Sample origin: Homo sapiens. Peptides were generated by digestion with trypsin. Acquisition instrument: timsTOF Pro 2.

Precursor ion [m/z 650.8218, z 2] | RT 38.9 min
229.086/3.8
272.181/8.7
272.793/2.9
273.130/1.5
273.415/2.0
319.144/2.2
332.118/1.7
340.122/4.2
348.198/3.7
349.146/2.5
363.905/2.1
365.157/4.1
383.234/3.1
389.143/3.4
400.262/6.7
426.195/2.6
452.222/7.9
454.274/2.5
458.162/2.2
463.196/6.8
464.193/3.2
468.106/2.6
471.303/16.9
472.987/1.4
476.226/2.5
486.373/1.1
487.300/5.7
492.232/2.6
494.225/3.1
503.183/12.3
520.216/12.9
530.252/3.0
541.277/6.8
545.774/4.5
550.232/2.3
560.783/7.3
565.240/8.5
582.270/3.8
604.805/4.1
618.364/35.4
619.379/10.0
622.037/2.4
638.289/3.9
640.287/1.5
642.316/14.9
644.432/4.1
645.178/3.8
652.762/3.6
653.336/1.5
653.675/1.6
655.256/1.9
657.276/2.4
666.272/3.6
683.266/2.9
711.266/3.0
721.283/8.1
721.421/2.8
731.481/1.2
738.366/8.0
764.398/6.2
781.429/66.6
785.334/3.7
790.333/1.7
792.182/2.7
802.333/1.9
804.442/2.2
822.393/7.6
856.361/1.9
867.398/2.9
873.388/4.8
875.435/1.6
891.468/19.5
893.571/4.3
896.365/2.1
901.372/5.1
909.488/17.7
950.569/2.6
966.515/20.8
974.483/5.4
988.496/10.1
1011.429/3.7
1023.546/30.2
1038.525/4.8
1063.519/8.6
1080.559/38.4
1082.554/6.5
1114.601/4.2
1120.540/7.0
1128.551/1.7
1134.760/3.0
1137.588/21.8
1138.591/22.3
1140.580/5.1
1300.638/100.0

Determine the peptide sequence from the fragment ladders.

With m/z 650.8218 and charge 2+, the precursor has a neutral mass of 1299.629 Da.

In the y series, reading runs from the C-terminus and begins at water plus a proton (19.018):
y? 400.262: +381.244 = a stretch of undetermined residues
y? 471.303: +71.041 = A
y? 618.364: +147.061 = F
y? 781.429: +163.065 = Y
y? 909.488: +128.059 = Q
y? 966.515: +57.027 = G
y? 1023.546: +57.031 = G
y? 1080.559: +57.013 = G
y? 1137.588: +57.029 = G
MH+ exceeds the last y ion by 163.05, corresponding to Y

b ions read from the N-terminal end; the starting point is a proton (1.007):
b? 520.216: +519.209 = a stretch of undetermined residues
b? 683.266: +163.050 = Y
b? 901.372: +218.106 = a gap, perhaps A + F
Beyond the last b ion, up to the whole peptide (MH+, less water): 381.25 = a stretch of undetermined residues

The steps fix YGGGGQYFA[381.244 Da], where a mass stands for residues that they leave open.

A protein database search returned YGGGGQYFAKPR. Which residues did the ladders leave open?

381.244 Da is KPR, whose residues add up to 381.249.
The whole peptide comes to 1299.636 Da, against 1299.629 measured.

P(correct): 0.99
Fragment matches:
m/z 1300.638: parent
m/z 781.429: y6
m/z 1080.559: y10
m/z 618.364: y5
m/z 1023.546: y9
m/z 1138.591: y11 M+1
m/z 1137.588: y11
m/z 966.515: y8
m/z 909.488: y7
m/z 471.303: y4
m/z 642.316: parent-17(2+)
m/z 520.216: b6
m/z 503.183: b6-17
m/z 1063.519: y10-17
m/z 560.783: y11-17(2+)
m/z 1120.540: y11-17
m/z 400.262: y3
m/z 764.398: y6-17
m/z 901.372: b9
m/z 873.388: a9
m/z 383.234: y3-17
m/z 683.266: b7
m/z 454.274: y4-17